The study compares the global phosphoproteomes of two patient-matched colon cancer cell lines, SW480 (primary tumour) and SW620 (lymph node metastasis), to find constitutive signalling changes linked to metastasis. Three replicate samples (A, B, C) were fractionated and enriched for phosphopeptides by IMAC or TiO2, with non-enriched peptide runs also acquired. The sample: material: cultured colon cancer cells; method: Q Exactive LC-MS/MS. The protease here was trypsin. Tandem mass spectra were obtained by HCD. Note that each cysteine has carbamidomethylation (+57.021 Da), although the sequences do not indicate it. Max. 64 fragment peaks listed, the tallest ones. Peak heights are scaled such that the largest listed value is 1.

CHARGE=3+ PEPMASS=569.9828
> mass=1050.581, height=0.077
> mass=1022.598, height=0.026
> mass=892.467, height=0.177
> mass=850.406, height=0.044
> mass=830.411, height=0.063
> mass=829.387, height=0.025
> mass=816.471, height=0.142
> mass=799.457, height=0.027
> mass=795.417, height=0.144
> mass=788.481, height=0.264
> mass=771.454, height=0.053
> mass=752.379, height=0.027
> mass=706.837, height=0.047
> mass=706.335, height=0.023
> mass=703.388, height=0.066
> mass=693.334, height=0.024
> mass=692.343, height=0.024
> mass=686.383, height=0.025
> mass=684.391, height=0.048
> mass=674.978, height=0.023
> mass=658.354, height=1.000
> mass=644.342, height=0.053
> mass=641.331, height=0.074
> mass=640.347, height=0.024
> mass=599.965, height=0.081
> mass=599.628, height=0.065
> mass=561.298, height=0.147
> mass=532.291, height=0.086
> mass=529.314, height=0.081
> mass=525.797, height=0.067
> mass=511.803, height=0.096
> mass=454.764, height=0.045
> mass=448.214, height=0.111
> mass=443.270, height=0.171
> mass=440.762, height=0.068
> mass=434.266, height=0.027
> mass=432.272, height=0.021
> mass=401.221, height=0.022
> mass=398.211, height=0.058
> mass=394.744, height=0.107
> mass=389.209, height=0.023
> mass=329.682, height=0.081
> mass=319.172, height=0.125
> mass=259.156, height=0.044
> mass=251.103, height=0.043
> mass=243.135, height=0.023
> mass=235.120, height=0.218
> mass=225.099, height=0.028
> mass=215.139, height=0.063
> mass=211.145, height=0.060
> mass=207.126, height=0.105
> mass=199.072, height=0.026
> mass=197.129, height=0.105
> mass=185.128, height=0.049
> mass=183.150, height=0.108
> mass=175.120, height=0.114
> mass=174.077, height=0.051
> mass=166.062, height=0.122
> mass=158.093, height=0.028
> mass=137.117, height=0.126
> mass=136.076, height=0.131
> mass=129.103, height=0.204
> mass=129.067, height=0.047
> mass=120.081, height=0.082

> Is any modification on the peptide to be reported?
No modification to report.

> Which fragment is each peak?
175.120: y1 +R; 319.172: y3 +GS; 448.214: y4 +E; 561.298: y5 +L; 658.354: y6 +P; 329.682: y6²⁺; 795.417: y7 +H; 398.211: y7²⁺; 892.467: y8 +P; 432.272: b3 +RFK; 703.388: b6 +PSS; 816.471: b7 +L; 1050.581: b9 +PH; 525.797: b9²⁺; 158.093: y1-NH3; 640.347: y6-H2O; 641.331: y6-NH3; 389.209: y7-H2O²⁺; 799.457: b7-NH3; 686.383: b12-H2O²⁺; 788.481: a7; 1022.598: a9; 183.150: int. LP-CO; 207.126: int. PH-CO; 211.145: int. LP; 215.139: int. LE-CO; 235.120: int. PH; 243.135: int. LE; 120.081: immonium F

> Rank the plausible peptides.
RFKPSSLPHPLEGSR
Confidence in the match: near certain